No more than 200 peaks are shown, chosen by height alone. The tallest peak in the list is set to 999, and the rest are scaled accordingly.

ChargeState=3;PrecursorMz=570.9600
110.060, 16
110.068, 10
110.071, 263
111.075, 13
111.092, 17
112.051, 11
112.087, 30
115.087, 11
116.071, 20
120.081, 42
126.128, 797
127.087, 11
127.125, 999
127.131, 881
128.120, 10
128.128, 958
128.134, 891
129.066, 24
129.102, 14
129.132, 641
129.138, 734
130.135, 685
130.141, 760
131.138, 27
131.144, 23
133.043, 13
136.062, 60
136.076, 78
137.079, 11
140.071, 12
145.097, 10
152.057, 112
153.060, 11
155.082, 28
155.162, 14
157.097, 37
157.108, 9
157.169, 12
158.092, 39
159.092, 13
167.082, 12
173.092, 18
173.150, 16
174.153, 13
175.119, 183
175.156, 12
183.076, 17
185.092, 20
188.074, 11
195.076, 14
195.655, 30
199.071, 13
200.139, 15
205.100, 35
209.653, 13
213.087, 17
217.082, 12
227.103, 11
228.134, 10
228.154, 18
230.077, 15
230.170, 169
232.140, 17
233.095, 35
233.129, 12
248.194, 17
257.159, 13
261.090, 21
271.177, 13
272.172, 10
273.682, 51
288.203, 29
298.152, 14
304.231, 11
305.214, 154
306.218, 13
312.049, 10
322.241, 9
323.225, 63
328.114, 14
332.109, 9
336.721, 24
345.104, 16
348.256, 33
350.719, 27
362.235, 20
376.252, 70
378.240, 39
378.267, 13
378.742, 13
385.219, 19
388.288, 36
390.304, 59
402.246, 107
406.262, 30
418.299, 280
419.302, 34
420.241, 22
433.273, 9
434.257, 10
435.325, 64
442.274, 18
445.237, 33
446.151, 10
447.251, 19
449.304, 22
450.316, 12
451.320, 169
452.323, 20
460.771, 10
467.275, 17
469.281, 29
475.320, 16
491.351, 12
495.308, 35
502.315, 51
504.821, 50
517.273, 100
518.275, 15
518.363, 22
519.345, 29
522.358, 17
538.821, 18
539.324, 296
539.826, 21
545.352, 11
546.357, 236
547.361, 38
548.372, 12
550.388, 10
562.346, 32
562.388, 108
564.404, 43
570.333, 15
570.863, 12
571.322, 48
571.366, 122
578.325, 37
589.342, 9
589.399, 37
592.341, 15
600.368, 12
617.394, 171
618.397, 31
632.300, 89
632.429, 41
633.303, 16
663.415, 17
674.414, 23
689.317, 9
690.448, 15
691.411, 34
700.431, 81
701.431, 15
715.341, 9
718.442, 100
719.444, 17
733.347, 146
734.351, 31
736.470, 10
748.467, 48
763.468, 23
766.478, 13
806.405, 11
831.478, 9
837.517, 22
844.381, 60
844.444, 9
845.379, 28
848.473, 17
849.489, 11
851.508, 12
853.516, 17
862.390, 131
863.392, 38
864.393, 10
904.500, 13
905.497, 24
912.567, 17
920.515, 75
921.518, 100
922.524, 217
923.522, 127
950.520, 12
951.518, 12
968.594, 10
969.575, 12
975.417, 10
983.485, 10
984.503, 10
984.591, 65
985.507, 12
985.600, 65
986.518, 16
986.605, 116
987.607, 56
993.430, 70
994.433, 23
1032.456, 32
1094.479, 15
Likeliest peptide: (+304.21)-LQATMETDDNIR
Probability: 99%
Formula: C64[13C]7H120N18[15N]2O26S
Precursor mass error: +0.2 ppm
Intensity explained: 68%
Backbone bonds with an ion: 11 of 11
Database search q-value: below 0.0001
Protein's organism: Homo sapiens
Neutral mass: 1709.858 Da
Fragment assignments:
- tag reporter, 127.125
- tag reporter, 128.128
- tag reporter, 128.134
- tag reporter, 127.131
- tag reporter, 126.128
- tag reporter, 130.141
- tag reporter, 129.138
- tag reporter, 130.135
- tag reporter, 129.132
- b1, 418.299
- b2, 546.357
- y1, 175.119
- b3, 617.394
- tag ion, 305.214
- y6, 733.347
- y7, 862.390
- y3, 402.246
- y4, 517.273
- b4, 718.442
- y5, 632.300
- b4-H2O, 700.431
- y8, 993.430
- y7-H2O, 844.381
- a1, 390.304
- y1-NH3, 158.092
- b2 13C, 547.361
- y7 13C, 863.392
- a3, 589.399
- b1 13C, 419.302
- y6 13C, 734.351
- b3 13C, 618.397
- imm(R-NH3), 112.087
- y2, 288.203
- y7-H2O 13C, 845.379
- tag reporter, 131.138
- tag reporter, 131.144
- y8 13C, 994.433
- a2, 518.363
- y3-NH3, 385.219
- b4 13C, 719.444
- int. DDN, 345.104
- y5 13C, 633.303
- y4 13C, 518.275
- a4, 690.448
- b4-H2O 13C, 701.431
- y9, 1094.479
- y2-NH3, 271.177
- tag ion 13C, 306.218
- b3-NH3, 600.368
- b5, 849.489
- int. TDDN, 446.151
- y8-H2O, 975.417
- y7 13C2, 864.393
- int. TDD, 332.109
- y1-H2O, 157.108
- y6-H2O, 715.341
- b5-H2O, 831.478

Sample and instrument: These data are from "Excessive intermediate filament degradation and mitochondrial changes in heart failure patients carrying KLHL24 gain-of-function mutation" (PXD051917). Source organism: Homo sapiens. Peptides were produced with trypsin as the protease. The fragmentation method was HCD, and the measurements were made on Orbitrap Exploris 480.